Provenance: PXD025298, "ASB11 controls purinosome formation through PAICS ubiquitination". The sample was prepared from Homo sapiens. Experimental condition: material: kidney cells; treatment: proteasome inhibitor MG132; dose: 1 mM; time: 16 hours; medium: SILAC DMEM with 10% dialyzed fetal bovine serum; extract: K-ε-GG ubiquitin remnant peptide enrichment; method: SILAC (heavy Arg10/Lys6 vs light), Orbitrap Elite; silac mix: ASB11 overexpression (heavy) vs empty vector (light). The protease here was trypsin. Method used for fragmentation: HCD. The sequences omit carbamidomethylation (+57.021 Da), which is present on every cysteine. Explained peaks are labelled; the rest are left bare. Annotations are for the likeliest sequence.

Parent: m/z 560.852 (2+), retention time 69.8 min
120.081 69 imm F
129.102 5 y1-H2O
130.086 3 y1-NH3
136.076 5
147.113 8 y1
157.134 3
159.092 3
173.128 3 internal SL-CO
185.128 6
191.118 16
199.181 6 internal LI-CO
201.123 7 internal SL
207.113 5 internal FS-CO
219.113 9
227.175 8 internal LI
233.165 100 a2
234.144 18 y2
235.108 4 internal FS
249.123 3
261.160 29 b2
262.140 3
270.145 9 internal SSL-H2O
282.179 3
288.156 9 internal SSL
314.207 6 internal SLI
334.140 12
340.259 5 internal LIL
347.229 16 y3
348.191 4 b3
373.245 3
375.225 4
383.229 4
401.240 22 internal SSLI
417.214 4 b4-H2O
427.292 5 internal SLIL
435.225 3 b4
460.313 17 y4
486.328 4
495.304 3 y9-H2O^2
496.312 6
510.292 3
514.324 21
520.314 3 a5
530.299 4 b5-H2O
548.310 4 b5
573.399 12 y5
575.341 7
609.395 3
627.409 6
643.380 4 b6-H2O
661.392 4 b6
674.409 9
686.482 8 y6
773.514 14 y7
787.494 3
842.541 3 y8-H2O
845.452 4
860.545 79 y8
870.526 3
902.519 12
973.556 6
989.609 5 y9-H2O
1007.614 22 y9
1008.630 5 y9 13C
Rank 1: LFSSLILISK
Posterior probability: 0.99
Also possible: none close
Formula: C54H93N11O14
Calculated monoisotopic mass: 1119.6903 Da
Cleavages seen: 9 of 9
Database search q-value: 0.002
Source protein: Exportin-2 (CSE1L, P55060)
Precursor neutral mass: 1119.689 Da
Termini: one end was not made by the enzyme